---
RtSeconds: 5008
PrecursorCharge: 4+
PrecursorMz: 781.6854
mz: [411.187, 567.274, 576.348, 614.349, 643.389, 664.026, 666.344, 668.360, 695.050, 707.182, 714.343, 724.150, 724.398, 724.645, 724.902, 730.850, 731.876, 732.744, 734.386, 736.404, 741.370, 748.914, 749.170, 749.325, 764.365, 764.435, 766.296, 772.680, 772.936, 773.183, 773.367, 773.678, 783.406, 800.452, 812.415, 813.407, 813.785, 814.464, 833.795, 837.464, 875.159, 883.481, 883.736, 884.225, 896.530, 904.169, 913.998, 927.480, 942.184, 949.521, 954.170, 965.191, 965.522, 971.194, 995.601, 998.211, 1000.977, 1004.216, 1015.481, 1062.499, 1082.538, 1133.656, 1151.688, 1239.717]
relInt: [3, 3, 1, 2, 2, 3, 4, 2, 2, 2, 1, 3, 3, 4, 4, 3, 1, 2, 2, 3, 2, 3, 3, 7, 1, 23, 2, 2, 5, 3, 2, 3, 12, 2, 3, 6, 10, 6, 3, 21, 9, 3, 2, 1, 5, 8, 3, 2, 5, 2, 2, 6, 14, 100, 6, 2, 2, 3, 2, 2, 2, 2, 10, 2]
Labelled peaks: 643.389 is y6 | 736.404 is y13++ | 913.998 is y17++ | 949.521 is y18++ +A | 695.050 is y20+++ +GK | 732.744 is y21+++ +I | 813.785 is y24+++ +GSV | 837.464 is y25+++ +A | 875.159 is y26+++ +I | 904.169 is y27+++ +S | 942.184 is y28+++ +N | 971.194 is y29+++ +S | 1004.216 is y30+++ +V | 614.349 is b6 | 998.211 is b30+++ | 668.360 is b7-NH3 | 724.398 is b8-H2O | 812.415 is b9-NH3
Putative peptide: LVSNSIAGSVIGKAGANIEQLQRSSGARVQL (confidence 90%)
Matched intensity: 50%
Cleavages seen: 14 of 30
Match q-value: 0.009
Order not shown by the fragments: G8-V10, G12-K13, G15-I18, E19-S25, G26-Q30

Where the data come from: Taxonomy: Chlamydomonas reinhardtii. The sample: run type: fraction series; strain: UTEX 90; material: whole-cell native extract; treatment: DSSO crosslinking (0.5 mM, 1 hour); extract: size exclusion chromatography fraction of native extract; fraction: SEC fraction 19. The protein sample was treated with chymotrypsin for digestion. The fragmentation method was CID, and the measurements were made on Orbitrap Fusion Lumos.